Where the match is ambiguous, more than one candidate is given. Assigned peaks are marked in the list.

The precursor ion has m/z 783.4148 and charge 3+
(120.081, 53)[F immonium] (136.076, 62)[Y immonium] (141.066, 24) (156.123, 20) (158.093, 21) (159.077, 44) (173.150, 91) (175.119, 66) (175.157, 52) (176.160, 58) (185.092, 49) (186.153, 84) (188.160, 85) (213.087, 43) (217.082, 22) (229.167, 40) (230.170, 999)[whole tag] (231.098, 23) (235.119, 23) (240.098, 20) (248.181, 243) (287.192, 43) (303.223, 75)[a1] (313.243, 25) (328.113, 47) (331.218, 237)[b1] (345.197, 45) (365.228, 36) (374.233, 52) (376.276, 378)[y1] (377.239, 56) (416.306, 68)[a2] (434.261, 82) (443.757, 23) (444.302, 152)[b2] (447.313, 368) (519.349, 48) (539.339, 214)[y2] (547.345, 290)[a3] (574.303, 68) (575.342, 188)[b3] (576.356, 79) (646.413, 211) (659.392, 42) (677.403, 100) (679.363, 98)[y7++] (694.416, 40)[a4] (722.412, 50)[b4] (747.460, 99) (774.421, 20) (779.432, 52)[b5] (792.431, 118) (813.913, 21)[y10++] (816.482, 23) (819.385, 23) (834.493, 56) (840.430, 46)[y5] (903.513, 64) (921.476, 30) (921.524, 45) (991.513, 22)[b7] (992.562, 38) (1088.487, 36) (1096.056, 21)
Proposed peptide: [TMT6plex]-TIMFGPDK[TMT6plex]C[Carbamidomethyl]GEDYK[TMT6plex]
Certainty: high
Calculated monoisotopic mass: 2347.2161 Da
Observed mass: 2347.223 Da
Termini: one end was not made by the enzyme

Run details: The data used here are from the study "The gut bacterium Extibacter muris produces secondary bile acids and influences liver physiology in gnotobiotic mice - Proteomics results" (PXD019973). The sample material stems from Mus musculus. Digested with trypsin. MS instrument: Q Exactive HF.